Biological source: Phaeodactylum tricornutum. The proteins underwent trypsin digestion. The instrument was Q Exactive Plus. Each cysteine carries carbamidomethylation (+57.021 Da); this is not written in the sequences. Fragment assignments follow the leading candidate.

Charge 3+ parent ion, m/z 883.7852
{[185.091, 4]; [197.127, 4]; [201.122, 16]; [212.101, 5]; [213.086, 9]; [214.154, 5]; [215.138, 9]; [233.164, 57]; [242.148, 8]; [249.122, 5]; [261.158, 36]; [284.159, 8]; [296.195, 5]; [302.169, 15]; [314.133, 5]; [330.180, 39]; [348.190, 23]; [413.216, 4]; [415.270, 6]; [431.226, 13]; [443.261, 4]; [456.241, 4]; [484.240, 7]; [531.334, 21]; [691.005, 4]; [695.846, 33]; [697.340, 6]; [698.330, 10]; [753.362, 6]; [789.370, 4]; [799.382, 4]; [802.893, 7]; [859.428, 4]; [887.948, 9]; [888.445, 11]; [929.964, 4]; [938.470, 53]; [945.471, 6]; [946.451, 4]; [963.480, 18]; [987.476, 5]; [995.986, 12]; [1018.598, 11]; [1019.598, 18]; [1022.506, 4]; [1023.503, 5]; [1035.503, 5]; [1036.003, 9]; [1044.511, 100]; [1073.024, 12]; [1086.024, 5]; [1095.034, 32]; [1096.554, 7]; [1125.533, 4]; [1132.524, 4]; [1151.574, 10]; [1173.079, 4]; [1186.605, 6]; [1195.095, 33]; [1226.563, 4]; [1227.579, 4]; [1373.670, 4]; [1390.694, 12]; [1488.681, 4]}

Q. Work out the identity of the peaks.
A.
531.33	y4
963.48	y8
1390.69	y12
695.85	y12++
753.36	y13++
802.89	y14++
859.43	y15++
887.95	y16++
938.47	y17++
995.99	y18++
1044.51	y19++
1095.03	y20++
1151.57	y21++
1195.10	y22++
261.16	b2
348.19	b3
945.47	y8-H2O
946.45	y8-NH3
1132.52	y10-NH3
1373.67	y12-NH3
1488.68	y13-NH3
929.96	y17-NH3++
987.48	y18-NH3++
1035.50	y19-H2O++
1036.00	y19-NH3++
1086.02	y20-H2O++
330.18	b3-H2O
443.26	b4-H2O
233.16	a2
185.09	int(PD-CO)
197.13	int(IT-H2O)
201.12	int(LS)
213.09	int(PD)
214.15	int(LQ-CO)
215.14	int(IT)
242.15	int(LQ)
284.16	int(SIT-H2O)
302.17	int(SIT)
314.13	int(TPD)
456.24	int(VDLQ)
484.24	int(PDTGL)
888.45	y16++ 13C

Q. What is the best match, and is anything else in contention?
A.
1) FLSITPDTGLVDLQADETSDTVRR - near certain

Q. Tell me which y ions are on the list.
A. y4, y8, y12, y13, y14, y15, y16, y17, y18, y19, y20, y21 and y22.

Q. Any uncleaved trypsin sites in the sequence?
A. Yes, 1: after R23.

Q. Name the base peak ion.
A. The ion observed at m/z 1044.511 is y19++. It represents the last 19 residues (PDTGLVDLQADETSDTVRR), charge 2+.